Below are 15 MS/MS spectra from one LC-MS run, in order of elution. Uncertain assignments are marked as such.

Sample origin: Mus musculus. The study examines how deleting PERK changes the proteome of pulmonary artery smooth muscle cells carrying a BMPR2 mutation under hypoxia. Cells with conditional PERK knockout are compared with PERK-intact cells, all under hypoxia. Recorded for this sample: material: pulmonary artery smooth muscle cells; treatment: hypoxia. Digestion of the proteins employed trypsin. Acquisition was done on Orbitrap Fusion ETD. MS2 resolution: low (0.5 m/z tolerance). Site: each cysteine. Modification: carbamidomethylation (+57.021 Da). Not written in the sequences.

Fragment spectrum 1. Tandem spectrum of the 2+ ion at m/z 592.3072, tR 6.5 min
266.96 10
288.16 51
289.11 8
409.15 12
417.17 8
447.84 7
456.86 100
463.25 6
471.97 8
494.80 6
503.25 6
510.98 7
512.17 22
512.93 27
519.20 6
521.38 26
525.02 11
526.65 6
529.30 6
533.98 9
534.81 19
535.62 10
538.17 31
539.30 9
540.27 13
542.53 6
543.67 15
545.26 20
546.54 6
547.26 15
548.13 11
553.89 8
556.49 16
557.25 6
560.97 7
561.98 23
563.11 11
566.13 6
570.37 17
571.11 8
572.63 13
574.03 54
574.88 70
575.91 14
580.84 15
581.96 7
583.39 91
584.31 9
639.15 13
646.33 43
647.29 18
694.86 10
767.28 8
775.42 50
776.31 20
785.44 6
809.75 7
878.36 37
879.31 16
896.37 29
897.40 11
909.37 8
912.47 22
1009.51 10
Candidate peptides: {"AAEHETKELR": "99%"}
Calculated monoisotopic mass: 1182.5993 Da | Protein's organism: Mus musculus | Neutral mass: 1182.600 Da | Order taken from the database: none
Annotated peaks:
mz,ion
288.16,y2
417.17,y3
545.26,y4
646.33,y5
775.42,y6
912.47,y7
456.86,y7^2
521.38,y8^2
409.15,b4
538.17,b5
639.15,b6
767.28,b7
896.37,b8
1009.51,b9
447.84,y7-H2O^2
878.36,b8-H2O
583.39,p-H2O^2
539.30,b5 M+1
647.29,y5 M+1
776.31,y6 M+1
897.40,b8 M+1

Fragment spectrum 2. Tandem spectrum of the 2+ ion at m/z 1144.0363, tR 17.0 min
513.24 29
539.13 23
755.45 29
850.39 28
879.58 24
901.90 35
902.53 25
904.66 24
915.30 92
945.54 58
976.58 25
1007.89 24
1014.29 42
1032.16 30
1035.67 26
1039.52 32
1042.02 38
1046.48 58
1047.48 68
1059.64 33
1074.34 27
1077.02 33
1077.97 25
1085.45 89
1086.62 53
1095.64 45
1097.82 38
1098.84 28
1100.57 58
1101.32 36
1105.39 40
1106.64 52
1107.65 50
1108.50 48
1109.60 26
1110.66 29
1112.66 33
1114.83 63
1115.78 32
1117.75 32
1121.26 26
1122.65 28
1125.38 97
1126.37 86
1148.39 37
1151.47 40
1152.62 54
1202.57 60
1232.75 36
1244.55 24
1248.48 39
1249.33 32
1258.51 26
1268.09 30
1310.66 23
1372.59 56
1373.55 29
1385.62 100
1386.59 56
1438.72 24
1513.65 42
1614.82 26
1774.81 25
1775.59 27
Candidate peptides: {"IGKVDCTQHYAVCSEHQVR": "99%"}
Calculated monoisotopic mass: 2286.0634 Da | Protein's organism: Mus musculus | Neutral mass: 2286.058 Da | Order taken from the database: I1-V4, S14-E15, H16-R19
Annotated peaks:
mz,ion
539.13,y4
755.45,y6
915.30,y7
1014.29,y8
1085.45,y9
1248.48,y10
1385.62,y11
1513.65,y12
1614.82,y13
1774.81,y14
945.54,y15^2
513.24,b5
902.53,b8
1039.52,b9
1202.57,b10
1372.59,b12
1086.62,y9 M+1
1249.33,y10 M+1
1373.55,b12 M+1
1386.59,y11 M+1

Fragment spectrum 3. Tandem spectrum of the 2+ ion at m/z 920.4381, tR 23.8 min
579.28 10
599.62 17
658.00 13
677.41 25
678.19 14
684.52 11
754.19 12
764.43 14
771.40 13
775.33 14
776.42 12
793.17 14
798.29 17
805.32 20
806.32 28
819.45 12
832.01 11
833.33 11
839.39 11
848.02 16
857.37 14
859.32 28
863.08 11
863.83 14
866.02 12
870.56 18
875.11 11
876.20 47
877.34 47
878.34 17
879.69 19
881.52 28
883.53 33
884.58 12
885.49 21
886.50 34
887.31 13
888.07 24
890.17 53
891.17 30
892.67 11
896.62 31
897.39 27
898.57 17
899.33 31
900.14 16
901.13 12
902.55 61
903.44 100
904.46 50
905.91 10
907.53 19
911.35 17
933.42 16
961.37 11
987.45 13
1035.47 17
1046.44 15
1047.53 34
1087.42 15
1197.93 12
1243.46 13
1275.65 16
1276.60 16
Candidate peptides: {"TTSCDTKLQGAVCGVSR": "90%"}
Calculated monoisotopic mass: 1838.8615 Da | Protein's organism: Mus musculus | Neutral mass: 1838.862 Da | Order taken from the database: S3-D5, T6-K7, G10-A11, V12-R17
Annotated peaks:
mz,ion
677.41,y6
805.32,y8
933.42,y9
1046.44,y10
1275.65,y12
819.45,y15^2
907.53,b8
1035.47,b9
911.35,p-H2O^2
1276.60,y12 M+1

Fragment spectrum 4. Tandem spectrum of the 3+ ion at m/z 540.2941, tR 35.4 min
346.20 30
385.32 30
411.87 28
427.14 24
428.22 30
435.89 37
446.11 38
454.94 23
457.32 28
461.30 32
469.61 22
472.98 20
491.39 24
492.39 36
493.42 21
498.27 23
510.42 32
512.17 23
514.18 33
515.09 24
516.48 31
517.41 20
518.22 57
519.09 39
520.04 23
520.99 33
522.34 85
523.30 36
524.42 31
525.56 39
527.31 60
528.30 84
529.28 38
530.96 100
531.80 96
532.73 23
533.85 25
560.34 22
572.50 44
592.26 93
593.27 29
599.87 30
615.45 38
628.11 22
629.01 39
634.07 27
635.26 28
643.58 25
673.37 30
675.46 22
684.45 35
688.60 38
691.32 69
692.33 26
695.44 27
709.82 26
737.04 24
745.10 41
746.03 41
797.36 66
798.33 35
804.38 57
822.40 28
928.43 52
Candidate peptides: {"LIRDEGLMVMDKAK": "99%"}
Calculated monoisotopic mass: 1617.8582 Da | Protein's organism: Mus musculus | Neutral mass: 1617.860 Da | Order taken from the database: L1-D4, E5-L7, K12-A13
Annotated peaks:
mz,ion
346.20,y3
461.30,y4
592.26,y5
691.32,y6
822.40,y7
411.87,y7^2
498.27,b4
797.36,b7
928.43,b8
514.18,b9^2
737.04,b13^2
593.27,y5 M+1
692.33,y6 M+1
798.33,b7 M+1

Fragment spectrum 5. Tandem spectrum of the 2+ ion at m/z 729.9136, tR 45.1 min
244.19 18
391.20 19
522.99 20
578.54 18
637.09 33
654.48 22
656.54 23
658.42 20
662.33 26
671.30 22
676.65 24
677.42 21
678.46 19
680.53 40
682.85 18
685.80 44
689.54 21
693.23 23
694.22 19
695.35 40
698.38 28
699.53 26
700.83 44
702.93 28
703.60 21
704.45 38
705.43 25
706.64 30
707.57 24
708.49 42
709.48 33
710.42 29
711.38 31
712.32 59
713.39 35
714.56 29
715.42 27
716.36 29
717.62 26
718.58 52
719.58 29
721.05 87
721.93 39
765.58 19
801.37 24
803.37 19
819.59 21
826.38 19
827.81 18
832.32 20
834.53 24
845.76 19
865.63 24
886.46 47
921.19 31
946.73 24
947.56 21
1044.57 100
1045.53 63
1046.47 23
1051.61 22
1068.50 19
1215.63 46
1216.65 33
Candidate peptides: {"VSVEPDKSLIFPK": "99%"}
Calculated monoisotopic mass: 1457.8130 Da | Protein's organism: Mus musculus | Neutral mass: 1457.813 Da | Order taken from the database: V3-E4, P5-D6, S8-I10, P12-K13
Annotated peaks:
mz,ion
244.19,y2
391.20,y3
704.45,y6
832.32,y7
1044.57,y9
522.99,y9^2
637.09,y11^2
680.53,y12^2
1068.50,b10
1215.63,b11
1051.61,b10-NH3
721.05,p-H2O^2
1045.53,y9 M+1
1216.65,b11 M+1

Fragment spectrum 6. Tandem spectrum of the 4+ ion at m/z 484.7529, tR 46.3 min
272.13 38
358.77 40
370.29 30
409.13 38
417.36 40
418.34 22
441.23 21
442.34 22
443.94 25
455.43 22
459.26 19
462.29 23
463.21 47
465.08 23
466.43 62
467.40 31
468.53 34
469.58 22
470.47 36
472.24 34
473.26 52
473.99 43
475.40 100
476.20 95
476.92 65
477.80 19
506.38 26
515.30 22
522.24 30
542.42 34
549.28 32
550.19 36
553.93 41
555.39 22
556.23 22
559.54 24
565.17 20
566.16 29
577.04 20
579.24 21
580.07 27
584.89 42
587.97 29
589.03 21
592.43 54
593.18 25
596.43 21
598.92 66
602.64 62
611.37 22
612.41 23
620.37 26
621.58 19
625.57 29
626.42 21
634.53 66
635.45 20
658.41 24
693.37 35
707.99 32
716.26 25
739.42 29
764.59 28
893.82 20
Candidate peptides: {"MERPYTFKDFVLHPR": "99%"}
Calculated monoisotopic mass: 1934.9825 Da | Protein's organism: Mus musculus | Neutral mass: 1934.982 Da | Order taken from the database: P4-T6, P14-R15
Annotated peaks:
mz,ion
272.13,y2
409.13,y3
522.24,y4
442.34,y7^2
506.38,y8^2
580.07,y9^2
559.54,y13^3
602.64,y14^3
417.36,b3
463.21,b7^2
584.89,b9^2
658.41,b10^2
707.99,b11^2
764.59,b12^2

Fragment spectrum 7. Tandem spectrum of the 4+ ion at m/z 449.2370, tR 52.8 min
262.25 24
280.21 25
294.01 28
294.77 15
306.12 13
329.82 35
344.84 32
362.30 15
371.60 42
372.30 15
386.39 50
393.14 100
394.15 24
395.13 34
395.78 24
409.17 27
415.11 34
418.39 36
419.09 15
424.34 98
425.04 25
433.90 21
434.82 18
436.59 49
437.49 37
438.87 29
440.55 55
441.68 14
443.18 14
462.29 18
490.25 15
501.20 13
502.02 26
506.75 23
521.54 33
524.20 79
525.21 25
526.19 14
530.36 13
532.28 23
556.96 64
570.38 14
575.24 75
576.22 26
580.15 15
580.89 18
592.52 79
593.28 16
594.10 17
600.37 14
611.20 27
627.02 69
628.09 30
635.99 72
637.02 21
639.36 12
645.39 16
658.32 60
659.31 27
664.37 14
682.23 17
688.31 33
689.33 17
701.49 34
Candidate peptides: {"TLKDAVKEVQASMMSR": "90%"}
Calculated monoisotopic mass: 1792.9175 Da | Protein's organism: Mus musculus | Neutral mass: 1792.919 Da | Order taken from the database: T1-E8, V9-Q10, S15-R16
Annotated peaks:
mz,ion
262.25,y2
393.14,y3
524.20,y4
611.20,y5
682.23,y6
443.18,b8^2
556.96,b10^2
592.52,b11^2
635.99,b12^2
701.49,b13^2
394.15,y3 M+1
525.21,y4 M+1

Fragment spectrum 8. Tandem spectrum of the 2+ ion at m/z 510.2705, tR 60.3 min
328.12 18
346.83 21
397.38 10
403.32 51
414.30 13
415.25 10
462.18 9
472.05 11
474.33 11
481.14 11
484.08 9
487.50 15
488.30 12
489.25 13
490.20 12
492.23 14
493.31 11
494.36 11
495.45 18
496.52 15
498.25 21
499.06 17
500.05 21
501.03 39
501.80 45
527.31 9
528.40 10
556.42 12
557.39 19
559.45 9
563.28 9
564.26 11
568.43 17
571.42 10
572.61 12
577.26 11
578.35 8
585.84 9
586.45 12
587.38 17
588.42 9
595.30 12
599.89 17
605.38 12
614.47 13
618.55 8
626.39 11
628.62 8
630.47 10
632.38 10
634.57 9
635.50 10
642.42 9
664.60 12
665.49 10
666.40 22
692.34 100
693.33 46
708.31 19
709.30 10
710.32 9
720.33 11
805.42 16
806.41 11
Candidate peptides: {"VDLPCFLR": "90%"}
Calculated monoisotopic mass: 1018.5270 Da | Protein's organism: Mus musculus | Neutral mass: 1018.526 Da | Order taken from the database: V1-D2, C5-R8
Annotated peaks:
mz,ion
595.30,y4
692.34,y5
805.42,y6
403.32,y6^2
328.12,b3
501.03,p-H2O^2
693.33,y5 M+1
806.41,y6 M+1

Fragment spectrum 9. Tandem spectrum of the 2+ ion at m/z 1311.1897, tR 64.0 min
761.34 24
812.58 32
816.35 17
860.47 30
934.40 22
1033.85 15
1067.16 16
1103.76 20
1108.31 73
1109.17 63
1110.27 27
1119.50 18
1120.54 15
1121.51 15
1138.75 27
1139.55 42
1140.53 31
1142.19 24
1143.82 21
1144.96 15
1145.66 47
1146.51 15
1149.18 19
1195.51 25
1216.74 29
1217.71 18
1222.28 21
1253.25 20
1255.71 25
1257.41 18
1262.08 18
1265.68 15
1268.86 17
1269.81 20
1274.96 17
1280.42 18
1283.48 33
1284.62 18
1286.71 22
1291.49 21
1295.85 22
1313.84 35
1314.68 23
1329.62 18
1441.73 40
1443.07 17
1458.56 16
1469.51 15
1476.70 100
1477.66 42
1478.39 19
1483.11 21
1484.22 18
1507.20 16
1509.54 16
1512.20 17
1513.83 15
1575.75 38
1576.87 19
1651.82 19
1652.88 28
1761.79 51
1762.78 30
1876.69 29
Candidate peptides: {"LKYQVLDGEVYPPSVEQASVLMR": "90%"}
Calculated monoisotopic mass: 2620.3571 Da | Protein's organism: Mus musculus | Neutral mass: 2620.365 Da | Order taken from the database: L1-L6, G8-E9, S14-R23
Annotated peaks:
mz,ion
1119.50,y10
1216.74,y11
1313.84,y12
1476.70,y13
1575.75,y14
1761.79,y16
1876.69,y17
860.47,b7
1145.66,b10
1120.54,y10 M+1
1146.51,b10 M+1
1217.71,y11 M+1
1314.68,y12 M+1
1477.66,y13 M+1
1576.87,y14 M+1
1762.78,y16 M+1

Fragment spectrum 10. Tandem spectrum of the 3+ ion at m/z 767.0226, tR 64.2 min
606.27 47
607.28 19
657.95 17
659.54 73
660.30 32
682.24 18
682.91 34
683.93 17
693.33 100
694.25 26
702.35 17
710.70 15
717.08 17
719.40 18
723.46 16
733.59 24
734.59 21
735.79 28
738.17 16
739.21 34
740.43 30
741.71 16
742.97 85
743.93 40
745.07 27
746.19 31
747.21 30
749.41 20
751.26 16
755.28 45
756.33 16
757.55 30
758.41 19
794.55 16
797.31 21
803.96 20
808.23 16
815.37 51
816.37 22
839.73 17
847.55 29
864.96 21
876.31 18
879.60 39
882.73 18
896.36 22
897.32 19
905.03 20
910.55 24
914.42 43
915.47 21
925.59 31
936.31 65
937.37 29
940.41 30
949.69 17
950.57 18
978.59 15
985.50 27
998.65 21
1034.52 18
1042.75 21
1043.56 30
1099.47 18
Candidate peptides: {"WEVAAERAWTGGTESEMFNK": "55%"}
Neutral mass: 2298.046 Da
Annotated peaks:
mz,ion
755.28,y6
985.50,y8
657.95,b12^2
1099.47,y10 or b9
756.33,y6 M+1

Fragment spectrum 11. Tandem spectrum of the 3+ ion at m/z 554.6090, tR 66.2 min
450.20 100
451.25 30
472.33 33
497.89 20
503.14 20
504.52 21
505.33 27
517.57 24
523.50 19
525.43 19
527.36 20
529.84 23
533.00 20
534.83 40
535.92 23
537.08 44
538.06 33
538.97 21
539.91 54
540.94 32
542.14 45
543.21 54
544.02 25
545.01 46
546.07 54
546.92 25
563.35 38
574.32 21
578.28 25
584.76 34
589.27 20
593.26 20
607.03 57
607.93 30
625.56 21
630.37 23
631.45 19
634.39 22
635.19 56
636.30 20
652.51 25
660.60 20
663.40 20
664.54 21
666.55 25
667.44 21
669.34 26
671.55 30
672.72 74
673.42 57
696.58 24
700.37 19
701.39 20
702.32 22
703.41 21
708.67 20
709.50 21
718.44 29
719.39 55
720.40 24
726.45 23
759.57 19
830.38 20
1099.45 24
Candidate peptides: {"GVINMGSYNYLGFAR": "90%"}
Calculated monoisotopic mass: 1660.8032 Da | Protein's organism: Mus musculus | Neutral mass: 1660.805 Da | Order taken from the database: G1-M5, S7-N9, F13-R15
Annotated peaks:
mz,ion
450.20,y4
563.35,y5
726.45,y6
546.07,y9^2
574.32,y10^2
1099.45,b10
607.03,b11^2
635.19,b12^2
451.25,y4 M+1

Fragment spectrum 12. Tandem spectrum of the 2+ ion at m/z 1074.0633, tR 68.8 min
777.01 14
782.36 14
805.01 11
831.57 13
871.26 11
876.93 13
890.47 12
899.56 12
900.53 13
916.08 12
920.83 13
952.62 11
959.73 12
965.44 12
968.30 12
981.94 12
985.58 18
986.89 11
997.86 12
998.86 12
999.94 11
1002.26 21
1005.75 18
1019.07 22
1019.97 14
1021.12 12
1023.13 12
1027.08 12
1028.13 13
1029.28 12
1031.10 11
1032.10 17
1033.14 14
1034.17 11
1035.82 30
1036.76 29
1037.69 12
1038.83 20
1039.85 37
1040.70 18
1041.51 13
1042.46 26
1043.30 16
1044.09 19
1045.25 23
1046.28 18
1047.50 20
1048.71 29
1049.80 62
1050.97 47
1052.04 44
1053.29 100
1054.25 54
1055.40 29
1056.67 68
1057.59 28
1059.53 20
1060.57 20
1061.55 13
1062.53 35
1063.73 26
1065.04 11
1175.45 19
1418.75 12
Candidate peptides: {"KVETATVENIGDLLSSSIDR": "90%"}
Calculated monoisotopic mass: 2146.1117 Da | Protein's organism: Mus musculus | Neutral mass: 2146.112 Da | Order taken from the database: K1-V7, E8-N9, G11-D12, L13-R20
Annotated peaks:
mz,ion
890.47,y8
1062.53,y10
1175.45,y11
1418.75,y13
1065.04,p-H2O^2

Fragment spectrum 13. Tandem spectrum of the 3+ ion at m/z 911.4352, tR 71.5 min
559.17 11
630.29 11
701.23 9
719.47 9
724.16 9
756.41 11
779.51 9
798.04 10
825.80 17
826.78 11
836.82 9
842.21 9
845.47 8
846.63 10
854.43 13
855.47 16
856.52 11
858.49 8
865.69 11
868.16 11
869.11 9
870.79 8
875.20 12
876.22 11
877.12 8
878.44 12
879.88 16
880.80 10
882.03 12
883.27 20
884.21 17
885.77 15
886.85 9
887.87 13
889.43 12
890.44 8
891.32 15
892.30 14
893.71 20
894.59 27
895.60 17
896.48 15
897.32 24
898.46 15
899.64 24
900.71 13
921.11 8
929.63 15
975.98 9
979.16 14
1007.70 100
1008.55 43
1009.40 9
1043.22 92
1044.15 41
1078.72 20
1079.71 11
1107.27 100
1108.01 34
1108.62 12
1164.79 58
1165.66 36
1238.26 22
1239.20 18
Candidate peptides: {"EGAFDGAAGVQELMLTGNQLETMHGR": "90%"}
Calculated monoisotopic mass: 2731.2694 Da | Protein's organism: Mus musculus | Neutral mass: 2731.284 Da | Order taken from the database: E1-A3, E12-R26
Annotated peaks:
mz,ion
865.69,y15^2
929.63,y16^2
979.16,y17^2
1007.70,y18^2
1043.22,y19^2
1078.72,y20^2
1107.27,y21^2
1164.79,y22^2
1238.26,y23^2
559.17,b6-H2O
630.29,b7-H2O
858.49,b10-NH3
1108.01,b22-H2O^2
719.47,b8 or y20^3

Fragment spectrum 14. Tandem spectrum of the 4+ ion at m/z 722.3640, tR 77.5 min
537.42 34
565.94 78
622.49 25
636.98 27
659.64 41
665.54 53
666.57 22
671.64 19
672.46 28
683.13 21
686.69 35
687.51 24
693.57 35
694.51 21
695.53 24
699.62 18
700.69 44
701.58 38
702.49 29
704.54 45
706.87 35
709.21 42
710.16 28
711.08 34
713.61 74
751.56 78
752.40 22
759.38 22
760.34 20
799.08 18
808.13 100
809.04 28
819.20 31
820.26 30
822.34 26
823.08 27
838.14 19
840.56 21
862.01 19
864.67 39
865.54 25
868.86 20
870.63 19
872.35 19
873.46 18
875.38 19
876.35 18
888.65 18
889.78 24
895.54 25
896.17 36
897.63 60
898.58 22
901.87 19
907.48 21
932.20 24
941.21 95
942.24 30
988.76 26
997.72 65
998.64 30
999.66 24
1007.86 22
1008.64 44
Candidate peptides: {"IATETDQIGTEIIEELGEQRDQLER": "90%"}
Calculated monoisotopic mass: 2885.4254 Da | Protein's organism: Mus musculus | Neutral mass: 2885.427 Da | Order taken from the database: I1-Q7, G9-E11, E14-G17, E18-R25
Annotated peaks:
mz,ion
751.56,y12^2
808.13,y13^2
864.67,y14^2
759.38,b7
872.35,b8
636.98,b12^2
693.57,b13^2
907.48,b17^2

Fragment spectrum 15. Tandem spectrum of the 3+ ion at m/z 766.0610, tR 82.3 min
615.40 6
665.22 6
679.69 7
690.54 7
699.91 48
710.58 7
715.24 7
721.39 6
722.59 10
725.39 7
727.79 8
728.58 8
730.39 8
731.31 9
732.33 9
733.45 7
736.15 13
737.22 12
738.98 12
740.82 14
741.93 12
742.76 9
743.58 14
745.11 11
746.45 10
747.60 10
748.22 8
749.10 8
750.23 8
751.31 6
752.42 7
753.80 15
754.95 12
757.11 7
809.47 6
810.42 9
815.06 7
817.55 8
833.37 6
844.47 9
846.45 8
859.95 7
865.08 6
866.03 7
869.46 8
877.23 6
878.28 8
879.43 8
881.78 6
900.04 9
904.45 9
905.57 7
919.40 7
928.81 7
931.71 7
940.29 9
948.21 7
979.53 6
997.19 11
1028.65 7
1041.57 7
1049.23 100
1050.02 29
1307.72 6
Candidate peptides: {"ELVAEFTLTDNSANTTTSLLR": "60%"}
Neutral mass: 2295.161 Da
Annotated peaks:
mz,ion
690.54,y6
878.28,y16^2
753.80,y14^2 or b14^2